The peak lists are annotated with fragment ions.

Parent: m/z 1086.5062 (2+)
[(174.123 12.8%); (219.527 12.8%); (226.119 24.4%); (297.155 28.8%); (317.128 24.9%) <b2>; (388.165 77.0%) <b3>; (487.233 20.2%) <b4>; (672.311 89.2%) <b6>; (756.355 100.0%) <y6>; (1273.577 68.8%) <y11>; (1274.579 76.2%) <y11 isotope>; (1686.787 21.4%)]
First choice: (cam)-VC(cam)AVNAAGVGPFSEPSDFYK, about even, 40%
Neutral mass: 2170.998 Da

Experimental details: Origin (species): Mus musculus. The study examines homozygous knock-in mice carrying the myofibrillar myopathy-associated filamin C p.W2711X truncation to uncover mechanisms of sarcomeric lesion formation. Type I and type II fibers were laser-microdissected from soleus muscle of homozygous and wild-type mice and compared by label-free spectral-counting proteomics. Recorded for this sample: material: soleus muscle fiber sarcoplasm, laser-microdissected; extract: tryptic digest. Digest: trypsin. Recorded on Q Exactive.